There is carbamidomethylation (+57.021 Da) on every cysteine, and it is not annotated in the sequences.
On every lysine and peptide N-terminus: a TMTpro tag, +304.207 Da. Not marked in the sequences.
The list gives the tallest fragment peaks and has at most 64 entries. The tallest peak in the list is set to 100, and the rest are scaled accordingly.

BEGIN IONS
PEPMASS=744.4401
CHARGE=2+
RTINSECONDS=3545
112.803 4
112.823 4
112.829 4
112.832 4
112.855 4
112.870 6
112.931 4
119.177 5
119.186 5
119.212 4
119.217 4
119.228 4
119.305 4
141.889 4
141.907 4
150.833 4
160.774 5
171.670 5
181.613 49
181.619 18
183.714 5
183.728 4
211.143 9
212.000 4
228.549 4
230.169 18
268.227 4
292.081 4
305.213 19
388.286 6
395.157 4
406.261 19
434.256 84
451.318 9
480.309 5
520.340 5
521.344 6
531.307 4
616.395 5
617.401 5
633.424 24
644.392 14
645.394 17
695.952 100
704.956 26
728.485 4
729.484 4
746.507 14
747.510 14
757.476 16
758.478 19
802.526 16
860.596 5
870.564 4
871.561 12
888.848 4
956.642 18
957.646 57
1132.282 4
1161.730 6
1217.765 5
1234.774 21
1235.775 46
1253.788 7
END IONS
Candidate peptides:
1. EPLIIS(+79.97)K	70%
2. EPLILS(+79.97)K	25%
The I/L forms fit the peaks equally well.
Neutral mass: 1486.866 Da
Assignments under the best match:
451.318	y1
434.256	b1
531.307	b2
644.392	b3
757.476	b4
870.564	b5
520.340	y2-98
633.424	y3-98
746.507	y4-98
956.642	y6-98
406.261	a1
616.395	a3
729.484	a4
305.213	cleaved tag

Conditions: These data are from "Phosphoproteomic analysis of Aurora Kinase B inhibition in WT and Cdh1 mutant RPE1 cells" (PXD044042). Species of origin: Homo sapiens. Conditions of this sample: strain: RPE1; material: cells; tmt mix: wild type and Cdh1 mutant, barasertib and untreated. Cleaved with trypsin. Fragmentation: HCD; instrument: Orbitrap Eclipse.